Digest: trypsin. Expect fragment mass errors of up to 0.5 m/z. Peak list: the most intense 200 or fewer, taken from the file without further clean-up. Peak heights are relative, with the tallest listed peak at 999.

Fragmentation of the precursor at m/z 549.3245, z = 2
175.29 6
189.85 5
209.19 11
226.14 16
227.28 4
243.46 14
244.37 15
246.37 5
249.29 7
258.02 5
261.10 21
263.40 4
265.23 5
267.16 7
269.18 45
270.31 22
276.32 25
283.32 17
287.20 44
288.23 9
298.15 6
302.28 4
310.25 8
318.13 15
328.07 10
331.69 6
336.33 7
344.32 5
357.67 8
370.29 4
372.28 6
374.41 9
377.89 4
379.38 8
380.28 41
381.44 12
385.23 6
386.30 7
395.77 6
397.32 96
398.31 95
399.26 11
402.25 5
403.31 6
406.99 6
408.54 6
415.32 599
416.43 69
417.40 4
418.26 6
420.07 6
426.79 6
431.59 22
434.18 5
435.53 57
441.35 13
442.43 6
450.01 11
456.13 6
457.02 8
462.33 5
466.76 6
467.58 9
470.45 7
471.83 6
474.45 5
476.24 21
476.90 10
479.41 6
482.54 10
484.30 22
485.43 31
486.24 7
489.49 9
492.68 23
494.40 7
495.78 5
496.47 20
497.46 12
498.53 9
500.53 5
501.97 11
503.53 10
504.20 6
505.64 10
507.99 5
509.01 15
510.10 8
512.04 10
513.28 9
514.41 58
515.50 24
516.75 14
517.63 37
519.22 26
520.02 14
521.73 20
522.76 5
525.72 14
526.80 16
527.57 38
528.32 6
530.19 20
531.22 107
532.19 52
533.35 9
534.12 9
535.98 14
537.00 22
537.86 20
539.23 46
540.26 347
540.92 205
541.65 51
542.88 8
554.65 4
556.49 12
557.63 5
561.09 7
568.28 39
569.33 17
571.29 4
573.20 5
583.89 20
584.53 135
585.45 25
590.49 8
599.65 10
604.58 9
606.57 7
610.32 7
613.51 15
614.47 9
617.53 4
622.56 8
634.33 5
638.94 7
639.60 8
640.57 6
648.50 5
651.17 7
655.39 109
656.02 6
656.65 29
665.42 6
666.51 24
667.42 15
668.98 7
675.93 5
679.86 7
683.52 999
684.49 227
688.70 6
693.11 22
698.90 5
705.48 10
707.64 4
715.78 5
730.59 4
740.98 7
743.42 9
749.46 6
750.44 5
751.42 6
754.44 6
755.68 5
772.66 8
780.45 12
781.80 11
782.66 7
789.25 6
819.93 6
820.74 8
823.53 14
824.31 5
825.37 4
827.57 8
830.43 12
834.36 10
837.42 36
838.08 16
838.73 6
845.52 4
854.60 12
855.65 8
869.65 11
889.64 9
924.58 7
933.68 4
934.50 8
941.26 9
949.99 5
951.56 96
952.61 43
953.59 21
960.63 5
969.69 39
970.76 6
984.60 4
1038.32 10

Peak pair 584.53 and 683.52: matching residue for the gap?
The observed gap, 98.99, agrees with the residue mass of valine (V), 99.07.

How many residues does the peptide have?
Residues: 10.

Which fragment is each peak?
ion	m/z
y2	261.10
y4	415.32
y5	514.41
b4	485.43
b5	584.53
b6	683.52
b9	951.56
y4-H2O	397.32
b6-NH3	666.51
p-H2O++	540.26
y4 iso1	416.43
b4 iso1	486.24
y5 iso1	515.50
b5 iso1	585.45
b6 iso1	684.49
b9 iso1	952.61

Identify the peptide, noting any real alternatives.
RNTIVVPGNK - firm, 99%